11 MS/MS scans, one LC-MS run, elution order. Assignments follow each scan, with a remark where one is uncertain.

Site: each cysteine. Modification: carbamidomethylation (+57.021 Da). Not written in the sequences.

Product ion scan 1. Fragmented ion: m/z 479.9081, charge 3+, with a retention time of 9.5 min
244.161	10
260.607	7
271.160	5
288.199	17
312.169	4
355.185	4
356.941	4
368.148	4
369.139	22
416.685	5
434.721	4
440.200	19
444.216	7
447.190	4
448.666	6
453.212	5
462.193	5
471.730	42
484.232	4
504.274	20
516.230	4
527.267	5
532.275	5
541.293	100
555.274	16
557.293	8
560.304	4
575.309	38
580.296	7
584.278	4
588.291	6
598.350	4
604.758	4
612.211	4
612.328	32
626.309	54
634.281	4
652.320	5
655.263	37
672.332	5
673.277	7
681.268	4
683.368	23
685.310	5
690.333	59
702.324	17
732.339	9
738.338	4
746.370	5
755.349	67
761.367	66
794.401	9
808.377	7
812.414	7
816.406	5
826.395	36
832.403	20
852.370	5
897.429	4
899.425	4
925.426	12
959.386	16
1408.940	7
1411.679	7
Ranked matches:
  KEEPAAEAAPAEPK [confident, 99%]
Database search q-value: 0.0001
Identified fragments: [(244.161, "y2"), (484.232, "b4"), (541.293, "y5"), (555.274, "b5"), (612.328, "y6"), (626.309, "b6"), (683.368, "y7"), (738.338, "b7-NH3"), (755.349, "b7"), (794.401, "y8-H2O"), (808.377, "b8-H2O"), (812.414, "y8"), (826.395, "b8"), (897.429, "b9")]
Looks chimeric with: QAADATDIR [z=2] - y2 288.199, y4 504.274, y5 575.309, b7 673.277, y6 690.333, y7 761.367, y8 832.403

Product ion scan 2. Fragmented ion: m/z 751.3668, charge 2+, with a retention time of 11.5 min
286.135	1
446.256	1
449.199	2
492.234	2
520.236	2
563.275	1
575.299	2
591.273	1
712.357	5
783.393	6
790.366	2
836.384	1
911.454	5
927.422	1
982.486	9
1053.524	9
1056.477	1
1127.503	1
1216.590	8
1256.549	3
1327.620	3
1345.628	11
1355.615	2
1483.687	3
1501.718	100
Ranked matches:
  GVEYAAQAHEAEVK [confident, 99%]
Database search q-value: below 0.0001
Identified fragments: [(286.135, "b3"), (446.256, "y4"), (449.199, "b4"), (520.236, "b5"), (563.275, "a6"), (575.299, "y5"), (591.273, "b6"), (712.357, "y6"), (783.393, "y7"), (790.366, "b8"), (911.454, "y8"), (927.422, "b9"), (982.486, "y9"), (1053.524, "y10"), (1127.503, "b11"), (1216.590, "y11"), (1256.549, "b12"), (1327.620, "y12-H2O"), (1345.628, "y12"), (1355.615, "b13"), (1501.718, "prec")]

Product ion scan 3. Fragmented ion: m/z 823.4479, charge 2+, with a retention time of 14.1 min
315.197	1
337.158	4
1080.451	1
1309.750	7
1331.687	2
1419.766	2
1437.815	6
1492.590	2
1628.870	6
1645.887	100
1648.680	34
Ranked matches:
  AHQPAAQIQTATIPAK [possible, 60%]
Identified fragments: [(315.197, "y3"), (337.158, "b3"), (1309.750, "y13"), (1331.687, "b13"), (1419.766, "y14-H2O"), (1437.815, "y14"), (1645.887, "prec")]

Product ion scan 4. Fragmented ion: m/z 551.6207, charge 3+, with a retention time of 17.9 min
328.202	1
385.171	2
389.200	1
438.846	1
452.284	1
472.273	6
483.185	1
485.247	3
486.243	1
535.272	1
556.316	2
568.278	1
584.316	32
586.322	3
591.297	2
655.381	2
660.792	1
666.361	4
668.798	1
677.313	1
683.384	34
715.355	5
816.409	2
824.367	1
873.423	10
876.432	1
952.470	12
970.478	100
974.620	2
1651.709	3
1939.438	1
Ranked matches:
  CKVPVVPGTENPVEK [confident, 99%]
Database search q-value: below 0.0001
Identified fragments: [(385.171, "int(PGTE)"), (472.273, "y4"), (485.247, "b4"), (535.272, "y10++"), (584.316, "b5"), (586.322, "y5"), (591.297, "b11++"), (666.361, "b6-NH3"), (683.384, "b6"), (715.355, "y6"), (816.409, "y7"), (873.423, "y8"), (952.470, "y9-H2O"), (970.478, "y9")]

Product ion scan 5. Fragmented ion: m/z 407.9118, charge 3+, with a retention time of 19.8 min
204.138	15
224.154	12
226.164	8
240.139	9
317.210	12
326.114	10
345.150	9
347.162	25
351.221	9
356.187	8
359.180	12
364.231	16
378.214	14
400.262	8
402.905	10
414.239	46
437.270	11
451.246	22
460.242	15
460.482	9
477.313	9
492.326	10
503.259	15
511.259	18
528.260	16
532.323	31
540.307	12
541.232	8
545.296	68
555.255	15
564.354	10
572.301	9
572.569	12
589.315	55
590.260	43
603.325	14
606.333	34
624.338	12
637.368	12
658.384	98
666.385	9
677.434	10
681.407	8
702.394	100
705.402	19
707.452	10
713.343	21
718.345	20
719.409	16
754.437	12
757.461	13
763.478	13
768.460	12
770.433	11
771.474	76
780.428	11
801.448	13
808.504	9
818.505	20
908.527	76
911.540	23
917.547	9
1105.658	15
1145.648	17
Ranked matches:
  TVIHLINQVGK [confident, 98%]
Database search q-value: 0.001
Identified fragments: [(204.138, "y2"), (364.231, "int(IHL)"), (414.239, "y4-NH3"), (545.296, "y5"), (564.354, "b5"), (658.384, "y6"), (677.434, "b6"), (754.437, "y7-NH3"), (771.474, "y7"), (908.527, "y8")]

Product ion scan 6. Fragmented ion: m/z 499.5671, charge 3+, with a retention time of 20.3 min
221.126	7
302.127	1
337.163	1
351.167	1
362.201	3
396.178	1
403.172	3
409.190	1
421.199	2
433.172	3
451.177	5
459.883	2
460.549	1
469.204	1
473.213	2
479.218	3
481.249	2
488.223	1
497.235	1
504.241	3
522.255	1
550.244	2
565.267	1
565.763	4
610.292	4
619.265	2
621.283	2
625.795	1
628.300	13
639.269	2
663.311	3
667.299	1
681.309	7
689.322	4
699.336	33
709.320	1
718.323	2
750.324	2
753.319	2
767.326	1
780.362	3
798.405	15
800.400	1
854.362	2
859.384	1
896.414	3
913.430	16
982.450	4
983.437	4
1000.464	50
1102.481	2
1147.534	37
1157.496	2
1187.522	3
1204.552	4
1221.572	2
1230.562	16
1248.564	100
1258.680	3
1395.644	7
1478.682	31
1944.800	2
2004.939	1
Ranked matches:
  TFTFSDVAEHNTK [confident, 99%]
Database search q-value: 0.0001
Identified fragments: [(221.126, "a2"), (362.201, "y3"), (451.177, "int(TFSD)"), (481.249, "y4-H2O"), (497.235, "b4"), (565.267, "y10-H2O++"), (610.292, "y5-H2O"), (628.300, "y5"), (689.322, "y12-H2O++"), (699.336, "y6"), (798.405, "y7"), (913.430, "y8"), (982.450, "y9-H2O"), (983.437, "y9-NH3"), (1000.464, "y9"), (1147.534, "y10"), (1230.562, "y11-H2O"), (1395.644, "y12")]

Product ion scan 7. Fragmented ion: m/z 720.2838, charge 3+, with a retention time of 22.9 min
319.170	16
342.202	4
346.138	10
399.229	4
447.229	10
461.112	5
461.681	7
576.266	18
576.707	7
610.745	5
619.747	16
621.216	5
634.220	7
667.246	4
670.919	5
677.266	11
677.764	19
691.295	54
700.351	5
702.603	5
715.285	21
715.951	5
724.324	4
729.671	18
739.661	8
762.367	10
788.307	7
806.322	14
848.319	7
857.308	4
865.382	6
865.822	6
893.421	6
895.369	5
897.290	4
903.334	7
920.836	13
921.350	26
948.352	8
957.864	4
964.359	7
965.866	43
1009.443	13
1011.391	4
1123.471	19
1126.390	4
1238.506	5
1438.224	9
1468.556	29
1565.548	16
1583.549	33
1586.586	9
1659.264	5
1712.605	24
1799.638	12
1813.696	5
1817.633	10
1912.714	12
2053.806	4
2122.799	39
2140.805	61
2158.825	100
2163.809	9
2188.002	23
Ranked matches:
  DLLGHPEMDDDDDDEQSGR [confident, 99%]
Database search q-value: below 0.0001
Identified fragments: [(319.170, "y3"), (342.202, "b3"), (399.229, "b4"), (447.229, "y4"), (461.112, "int(DDDD)"), (576.266, "y5"), (610.745, "b11-H2O++"), (619.747, "b11++"), (677.266, "b12++"), (691.295, "y6"), (762.367, "b7"), (788.307, "y7-H2O"), (806.322, "y7"), (893.421, "b8"), (903.334, "y8-H2O"), (920.836, "b16++"), (921.350, "y8"), (964.359, "b17++"), (965.866, "y17++"), (1123.471, "b10"), (1238.506, "b11"), (1468.556, "b13"), (1565.548, "b14-H2O"), (1583.549, "b14"), (1712.605, "b15"), (1799.638, "y16-H2O"), (1817.633, "y16"), (1912.714, "y17-H2O"), (2158.825, "prec")]

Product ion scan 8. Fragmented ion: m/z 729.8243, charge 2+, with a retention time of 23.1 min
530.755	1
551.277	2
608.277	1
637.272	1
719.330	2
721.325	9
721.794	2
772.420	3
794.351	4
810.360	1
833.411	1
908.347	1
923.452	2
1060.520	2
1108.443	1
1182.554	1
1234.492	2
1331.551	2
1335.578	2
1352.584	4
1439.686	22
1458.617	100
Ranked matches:
  (-17.03)-QIMDGHQDAEGFK [probable, 90%]
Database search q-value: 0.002
Identified fragments: [(551.277, "y5"), (908.347, "b8"), (1108.443, "b10"), (1234.492, "y11")]

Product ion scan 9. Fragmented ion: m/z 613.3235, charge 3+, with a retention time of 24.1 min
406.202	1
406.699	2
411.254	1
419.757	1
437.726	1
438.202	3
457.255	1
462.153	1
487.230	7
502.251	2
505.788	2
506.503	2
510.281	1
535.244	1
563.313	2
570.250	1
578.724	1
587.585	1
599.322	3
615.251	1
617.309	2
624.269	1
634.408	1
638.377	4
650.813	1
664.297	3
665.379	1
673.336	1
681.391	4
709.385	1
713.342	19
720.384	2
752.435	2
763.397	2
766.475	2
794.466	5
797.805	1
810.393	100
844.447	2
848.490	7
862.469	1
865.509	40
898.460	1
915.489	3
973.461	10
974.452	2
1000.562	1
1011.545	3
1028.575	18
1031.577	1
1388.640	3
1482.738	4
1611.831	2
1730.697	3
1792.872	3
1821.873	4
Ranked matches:
  LNKPLDLAYPPNEPEK [probable, 90%]
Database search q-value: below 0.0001
Identified fragments: [(487.230, "y8++"), (502.251, "y4"), (505.788, "b9-H2O++"), (535.244, "int(PPNEP)"), (563.313, "b10++"), (681.391, "b6"), (713.342, "y6"), (766.475, "a7"), (794.466, "b7"), (810.393, "y7"), (848.490, "b8-NH3"), (865.509, "b8"), (973.461, "y8"), (1011.545, "b9-NH3"), (1028.575, "b9"), (1482.738, "y13")]

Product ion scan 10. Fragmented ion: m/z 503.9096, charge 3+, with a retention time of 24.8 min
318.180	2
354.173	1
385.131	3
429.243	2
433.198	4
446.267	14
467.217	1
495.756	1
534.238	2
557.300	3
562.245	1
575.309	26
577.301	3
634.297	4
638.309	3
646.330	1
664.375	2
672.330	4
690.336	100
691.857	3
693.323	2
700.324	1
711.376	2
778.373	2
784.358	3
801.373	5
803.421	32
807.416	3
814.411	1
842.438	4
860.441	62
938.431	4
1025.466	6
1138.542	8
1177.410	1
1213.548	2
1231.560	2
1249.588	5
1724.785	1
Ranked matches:
  ELELSHYNFTEK [probable, 90%]
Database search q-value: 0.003
Identified fragments: [(634.297, "y10++"), (638.309, "y5"), (801.373, "y6"), (938.431, "y7"), (1025.466, "y8"), (1138.542, "y9"), (1249.588, "y10-H2O")]
Looks chimeric with: FGIDEGTLR [z=2] - b3 318.180, y4 446.267, b5 562.245, y5 575.309, y6 690.336, y7 803.421, y8 860.441

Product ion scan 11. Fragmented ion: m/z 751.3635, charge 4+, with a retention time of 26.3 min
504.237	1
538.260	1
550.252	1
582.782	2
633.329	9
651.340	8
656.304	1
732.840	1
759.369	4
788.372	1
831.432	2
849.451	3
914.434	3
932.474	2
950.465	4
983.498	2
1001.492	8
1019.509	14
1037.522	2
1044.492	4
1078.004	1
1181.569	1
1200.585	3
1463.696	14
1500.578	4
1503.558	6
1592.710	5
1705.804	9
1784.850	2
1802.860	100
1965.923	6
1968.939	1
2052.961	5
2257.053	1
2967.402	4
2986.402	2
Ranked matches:
  EHLASLPTTSYPLEPQGHPAEVEESQR [probable, 90%]
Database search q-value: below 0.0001
Identified fragments: [(538.260, "b5"), (550.252, "int(PTTSY)"), (633.329, "b6-H2O"), (651.340, "b6"), (831.432, "b8-H2O"), (849.451, "b8"), (932.474, "b9-H2O"), (1019.509, "b10-H2O"), (1037.522, "b10"), (1044.492, "y9"), (1200.585, "b11"), (1463.696, "y13"), (1592.710, "y14"), (1705.804, "y15"), (1784.850, "y16-H2O"), (1802.860, "y16"), (1965.923, "y17"), (2052.961, "y18")]

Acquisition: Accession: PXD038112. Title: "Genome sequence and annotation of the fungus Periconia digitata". Taxonomy: Periconia digitata. The sample: strain: Y3 (CNCM I-4278); material: mycelium. The enzyme used for digestion was trypsin. Instrument: timsTOF Pro.